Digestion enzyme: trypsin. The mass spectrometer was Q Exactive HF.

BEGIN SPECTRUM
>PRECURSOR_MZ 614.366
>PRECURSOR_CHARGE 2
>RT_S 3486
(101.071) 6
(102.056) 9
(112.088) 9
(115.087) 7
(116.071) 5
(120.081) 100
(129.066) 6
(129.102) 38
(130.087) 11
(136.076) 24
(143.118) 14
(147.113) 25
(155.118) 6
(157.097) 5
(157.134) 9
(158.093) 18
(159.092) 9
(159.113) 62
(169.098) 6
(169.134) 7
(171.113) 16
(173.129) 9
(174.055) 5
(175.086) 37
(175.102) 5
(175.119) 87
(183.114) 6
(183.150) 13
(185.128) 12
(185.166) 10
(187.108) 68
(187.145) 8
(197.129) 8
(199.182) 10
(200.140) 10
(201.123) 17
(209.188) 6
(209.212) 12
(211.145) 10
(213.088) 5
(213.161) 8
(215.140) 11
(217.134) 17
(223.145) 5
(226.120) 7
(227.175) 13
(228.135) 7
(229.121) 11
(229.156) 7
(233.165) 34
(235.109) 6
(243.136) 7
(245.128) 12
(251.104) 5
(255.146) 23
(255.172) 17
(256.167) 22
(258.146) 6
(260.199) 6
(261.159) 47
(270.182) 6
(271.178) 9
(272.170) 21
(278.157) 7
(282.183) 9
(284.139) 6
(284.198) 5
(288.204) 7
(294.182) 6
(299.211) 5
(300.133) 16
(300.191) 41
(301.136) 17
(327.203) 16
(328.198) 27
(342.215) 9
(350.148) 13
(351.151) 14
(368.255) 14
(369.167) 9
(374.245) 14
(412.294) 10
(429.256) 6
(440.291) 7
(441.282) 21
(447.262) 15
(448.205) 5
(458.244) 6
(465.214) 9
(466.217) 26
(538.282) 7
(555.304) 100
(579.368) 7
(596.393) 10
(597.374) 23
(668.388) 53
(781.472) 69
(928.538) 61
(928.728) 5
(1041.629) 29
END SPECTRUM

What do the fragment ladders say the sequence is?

The 2+ precursor at m/z 614.366 corresponds to a neutral mass of 1226.717 Da.

With water plus a proton (19.018) as the starting point, the y ladder from the C-terminus reads:
y1 175.119: +156.101 = R
y2 272.170: +97.051 = P
y4 555.304: +283.134 = a gap (could be P + W, in either order)
y5 668.388: +113.084 = L/I
y6 781.472: +113.084 = L/I
y7 928.538: +147.066 = F
y8 1041.629: +113.091 = L/I
Taking the last y ion from MH+ leaves 186.10 = a gap (could be W, or S + V, in either order)

b fragments, read from the N-terminus, starting with one proton (1.007):
b2 187.108: +186.101 = a gap (could be S + V, in either order)
b3 300.191: +113.083 = L/I
b4 447.262: +147.071 = F

That gives [gap 186.101]LFLL[gap 283.134]PR; these steps do not settle the rest. L = Leu or Ile.

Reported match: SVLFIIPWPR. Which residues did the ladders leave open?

186.101 Da is SV, whose residues add up to 186.100.
283.134 Da is PW, whose residues add up to 283.132.
The whole peptide comes to 1226.718 Da, against 1226.717 measured.

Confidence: 99%
Assignments: 112.088 imm R-NH3, 120.081 imm F, 158.093 y1-NH3, 159.092 imm W, 159.113 a2, 169.098 b2-H2O, 175.119 y1, 183.150 int IP-CO, 185.166 int VL-CO, 187.108 b2, 199.182 int II-CO, 211.145 int IP, 213.161 int VL, 227.175 int II, 233.165 int LF-CO, 255.146 y2-NH3, 261.159 int LF, 272.170 y2, 282.183 b3-H2O, 284.139 int PW, 300.191 b3, 374.245 int LFI, 447.262 b4, 538.282 y4-NH3, 555.304 y4, 668.388 y5, 781.472 y6, 928.538 y7, 1041.629 y8